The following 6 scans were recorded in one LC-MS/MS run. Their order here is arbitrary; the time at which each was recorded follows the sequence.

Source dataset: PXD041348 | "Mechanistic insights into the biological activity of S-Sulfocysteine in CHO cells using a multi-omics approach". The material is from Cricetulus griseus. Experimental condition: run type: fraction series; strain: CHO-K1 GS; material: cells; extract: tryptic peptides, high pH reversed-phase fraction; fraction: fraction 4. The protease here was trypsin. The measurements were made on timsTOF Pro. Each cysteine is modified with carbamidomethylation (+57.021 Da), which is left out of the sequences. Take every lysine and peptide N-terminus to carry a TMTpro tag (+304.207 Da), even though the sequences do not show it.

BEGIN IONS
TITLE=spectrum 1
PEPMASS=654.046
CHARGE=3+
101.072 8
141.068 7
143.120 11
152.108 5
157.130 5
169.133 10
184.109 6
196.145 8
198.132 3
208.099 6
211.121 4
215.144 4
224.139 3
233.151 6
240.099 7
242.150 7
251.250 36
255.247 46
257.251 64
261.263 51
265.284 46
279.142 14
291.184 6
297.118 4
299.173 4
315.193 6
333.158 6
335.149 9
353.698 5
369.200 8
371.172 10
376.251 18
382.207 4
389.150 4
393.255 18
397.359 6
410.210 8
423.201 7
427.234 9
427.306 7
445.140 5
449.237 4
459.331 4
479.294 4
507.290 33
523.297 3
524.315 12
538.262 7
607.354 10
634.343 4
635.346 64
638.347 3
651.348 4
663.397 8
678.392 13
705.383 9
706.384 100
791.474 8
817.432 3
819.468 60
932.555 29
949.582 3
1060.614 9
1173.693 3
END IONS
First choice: AMQALLQIQQGLQTL (confidence 0.99)
Peak identities: 233.151 y2, 376.251 b1, 507.290 b2, 635.346 b3, 706.384 b4, 819.468 b5, 932.555 b6, 1060.614 b7, 1173.693 b8, 479.294 a2, 607.354 a3, 678.392 a4, 791.474 a5, 101.072 imm. Q
RT (min): 174.0

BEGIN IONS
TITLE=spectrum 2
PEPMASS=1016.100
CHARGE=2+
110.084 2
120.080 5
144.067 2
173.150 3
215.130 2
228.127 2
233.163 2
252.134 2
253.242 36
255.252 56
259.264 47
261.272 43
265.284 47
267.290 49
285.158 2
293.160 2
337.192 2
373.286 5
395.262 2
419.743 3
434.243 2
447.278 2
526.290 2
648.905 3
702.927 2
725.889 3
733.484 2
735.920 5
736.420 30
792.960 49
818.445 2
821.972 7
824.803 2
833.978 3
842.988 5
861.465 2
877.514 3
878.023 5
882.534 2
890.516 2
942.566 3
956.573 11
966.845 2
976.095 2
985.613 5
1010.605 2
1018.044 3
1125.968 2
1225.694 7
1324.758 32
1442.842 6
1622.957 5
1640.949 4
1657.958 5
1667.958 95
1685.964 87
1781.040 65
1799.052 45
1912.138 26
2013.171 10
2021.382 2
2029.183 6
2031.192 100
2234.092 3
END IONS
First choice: KGTDTNVFITILT (confidence 0.99)
Peak identities: 447.278 y4, 1010.605 b4, 1225.694 b6, 1324.758 b7, 736.420 b8^2, 792.960 b9^2, 1685.964 b10, 1799.052 b11, 1912.138 b12, 956.573 b12^2, 1667.958 b10-H2O, 1781.040 b11-H2O, 1657.958 a10, 2031.192 parent, 120.080 imm. F
RT (min): 148.3

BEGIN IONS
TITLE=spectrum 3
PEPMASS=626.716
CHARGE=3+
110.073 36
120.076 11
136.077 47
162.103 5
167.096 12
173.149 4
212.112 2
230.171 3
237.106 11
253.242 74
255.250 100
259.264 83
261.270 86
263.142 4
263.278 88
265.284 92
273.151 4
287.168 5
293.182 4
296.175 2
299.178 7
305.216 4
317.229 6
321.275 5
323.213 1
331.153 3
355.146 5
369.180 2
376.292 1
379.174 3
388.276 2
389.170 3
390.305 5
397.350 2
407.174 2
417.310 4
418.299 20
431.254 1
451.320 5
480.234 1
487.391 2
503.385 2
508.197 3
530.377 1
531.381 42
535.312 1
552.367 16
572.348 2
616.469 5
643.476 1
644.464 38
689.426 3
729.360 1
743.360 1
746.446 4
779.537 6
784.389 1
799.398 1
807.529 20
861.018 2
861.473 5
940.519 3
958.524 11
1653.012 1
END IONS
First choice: ILIYIPDGHTK (confidence 0.99)
Peak identities: 451.320 y1, 552.367 y2, 689.426 y3, 746.446 y4, 861.473 y5, 958.524 y6, 418.299 b1, 531.381 b2, 644.464 b3, 807.529 b4, 940.519 y6-H2O, 390.305 a1, 503.385 a2, 616.469 a3, 779.537 a4, 110.073 imm. H, 136.077 imm. Y, 305.216 intact tag
RT (min): 120.6

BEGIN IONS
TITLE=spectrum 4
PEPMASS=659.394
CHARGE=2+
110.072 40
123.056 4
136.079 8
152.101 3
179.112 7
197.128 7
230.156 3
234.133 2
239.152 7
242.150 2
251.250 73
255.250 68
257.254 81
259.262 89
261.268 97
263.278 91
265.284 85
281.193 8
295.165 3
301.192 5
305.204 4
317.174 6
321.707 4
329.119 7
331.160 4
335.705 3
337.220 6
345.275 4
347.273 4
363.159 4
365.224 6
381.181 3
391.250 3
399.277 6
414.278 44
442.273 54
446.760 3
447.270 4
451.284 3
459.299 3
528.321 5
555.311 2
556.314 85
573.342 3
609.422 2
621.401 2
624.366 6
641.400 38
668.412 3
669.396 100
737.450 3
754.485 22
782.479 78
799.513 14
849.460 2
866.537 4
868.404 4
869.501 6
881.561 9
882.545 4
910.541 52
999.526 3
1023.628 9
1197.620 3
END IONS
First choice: HNLLQILY (confidence 0.95)
Peak identities: 295.165 y2, 442.273 b1, 556.314 b2, 669.396 b3, 782.479 b4, 910.541 b5, 1023.628 b6, 414.278 a1, 528.321 a2, 641.400 a3, 754.485 a4, 882.545 a5, 110.072 imm. H
RT (min): 134.6

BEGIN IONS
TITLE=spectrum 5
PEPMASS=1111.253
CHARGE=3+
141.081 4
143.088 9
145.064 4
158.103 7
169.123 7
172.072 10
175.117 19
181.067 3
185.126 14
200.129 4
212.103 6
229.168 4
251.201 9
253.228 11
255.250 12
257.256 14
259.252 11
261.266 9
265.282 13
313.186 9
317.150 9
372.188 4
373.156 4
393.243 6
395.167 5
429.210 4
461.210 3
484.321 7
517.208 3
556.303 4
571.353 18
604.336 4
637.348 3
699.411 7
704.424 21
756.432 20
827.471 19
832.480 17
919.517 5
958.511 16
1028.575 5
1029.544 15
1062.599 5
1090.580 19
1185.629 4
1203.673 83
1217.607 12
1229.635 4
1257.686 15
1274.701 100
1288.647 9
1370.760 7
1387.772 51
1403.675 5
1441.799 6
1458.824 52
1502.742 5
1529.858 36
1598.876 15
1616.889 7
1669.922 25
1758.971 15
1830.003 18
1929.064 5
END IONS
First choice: VNSVQSGNLALAASAAAVDAGMAMAGQSPVLR (confidence 0.99)
Peak identities: 175.117 y1, 484.321 y4, 571.353 y5, 699.411 y6, 756.432 y7, 827.471 y8, 958.511 y9, 1029.544 y10, 1217.607 y12, 1288.647 y13, 1403.675 y14, 1502.742 y15, 704.424 b4, 832.480 b5, 919.517 b6, 1090.580 b8, 1203.673 b9, 1274.701 b10, 1387.772 b11, 1458.824 b12, 1529.858 b13, 1616.889 b14, 1758.971 b16, 1830.003 b17, 1929.064 b18, 1257.686 b10-NH3, 1370.760 b11-NH3, 1441.799 b12-NH3, 1598.876 b14-H2O, 1669.922 b15-H2O, 172.072 internal GN, 185.126 internal LA, 313.186 internal AAAV, 372.188 internal VQSG, 429.210 internal NSVQ
RT (min): 170.2

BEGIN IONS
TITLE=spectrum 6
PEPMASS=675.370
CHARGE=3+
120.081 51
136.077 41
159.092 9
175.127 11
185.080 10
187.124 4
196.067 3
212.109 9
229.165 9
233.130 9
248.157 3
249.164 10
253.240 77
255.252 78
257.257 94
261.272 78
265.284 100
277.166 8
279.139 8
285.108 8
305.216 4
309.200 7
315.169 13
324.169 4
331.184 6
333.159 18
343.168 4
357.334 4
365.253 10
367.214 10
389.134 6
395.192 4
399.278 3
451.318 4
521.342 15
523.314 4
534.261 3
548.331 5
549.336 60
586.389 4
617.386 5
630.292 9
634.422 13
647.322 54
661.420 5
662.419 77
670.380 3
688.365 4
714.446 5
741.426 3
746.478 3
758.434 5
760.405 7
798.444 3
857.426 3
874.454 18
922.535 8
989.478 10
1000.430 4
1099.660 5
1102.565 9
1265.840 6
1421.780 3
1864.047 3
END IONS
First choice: PFIPYLDNLPNFNR (confidence 0.99)
Peak identities: 647.322 y5, 324.169 y5^2, 760.405 y6, 874.454 y7, 989.478 y8, 1102.565 y9, 549.336 b2, 662.419 b3, 922.535 b5, 630.292 y5-NH3, 857.426 y7-NH3, 521.342 a2, 634.422 a3, 120.081 imm. F, 136.077 imm. Y, 305.216 intact tag
RT (min): 164.2